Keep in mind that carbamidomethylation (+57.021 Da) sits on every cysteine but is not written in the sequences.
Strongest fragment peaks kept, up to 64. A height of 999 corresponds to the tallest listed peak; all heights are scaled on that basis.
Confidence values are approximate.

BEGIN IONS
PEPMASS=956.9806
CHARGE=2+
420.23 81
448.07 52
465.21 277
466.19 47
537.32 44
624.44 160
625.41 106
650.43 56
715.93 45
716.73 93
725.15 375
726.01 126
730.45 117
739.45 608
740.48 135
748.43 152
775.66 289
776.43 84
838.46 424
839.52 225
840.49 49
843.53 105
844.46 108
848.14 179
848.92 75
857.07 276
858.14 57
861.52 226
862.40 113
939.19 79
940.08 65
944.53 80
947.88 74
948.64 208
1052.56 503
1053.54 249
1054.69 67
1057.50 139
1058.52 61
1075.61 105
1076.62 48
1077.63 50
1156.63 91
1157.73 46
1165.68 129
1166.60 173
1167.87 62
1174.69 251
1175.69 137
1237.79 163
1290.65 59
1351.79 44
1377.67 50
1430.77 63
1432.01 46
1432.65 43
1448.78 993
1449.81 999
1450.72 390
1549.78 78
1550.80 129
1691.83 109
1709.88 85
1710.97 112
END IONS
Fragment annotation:
537.32  y5
624.44  y6 +S
739.45  y7 +D
838.46  y8 +V
1052.56  y10 +TL
1165.68  y11 +L
1351.79  y13 +DA
1448.78  y14 +P
725.15  y14^2
1549.78  y15 +T
775.66  y15^2
857.07  y16^2 +Y
465.21  b4
748.43  b7 +PDA
861.52  b8 +L
1075.61  b10 +TL
1174.69  b11 +V
1709.88  b16
1430.77  y14-H2O
715.93  y14-H2O^2
848.14  y16-H2O^2
730.45  b7-H2O
843.53  b8-H2O
844.46  b8-NH3
944.53  b9-H2O
1057.50  b10-H2O
1156.63  b11-H2O
1691.83  b16-H2O
466.19  b4 iso1
740.48  y7 iso1
839.52  y8 iso1
862.40  b8 iso1
1053.54  y10 iso1
1058.52  b10-H2O iso1
1076.62  b10 iso1
1157.73  b11-H2O iso1
1175.69  b11 iso1
1449.81  y14 iso1
1710.97  b16 iso1
Proposed peptides:
#1 AEYTPDALTLVDSSFVGK - almost certain
Chemical formula: C86H133N19O30
Calculated monoisotopic mass: 1911.9466 Da
Precursor error: +0.0 ppm
Share of listed intensity explained: 77%
Backbone bonds with an ion: 11 of 17
Protein match: Signal peptide, CUB and EGF-like domain-containing protein 3 (CGI_10020353, K1R890)
Position in protein: 1116-1133

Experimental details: Source organism: Magallana gigas. Experimental condition: material: gill mitochondria; extract: phosphoprotein-enriched mitochondrial proteins. Cleavage enzyme: trypsin. Fragment tolerance: 0.5 m/z.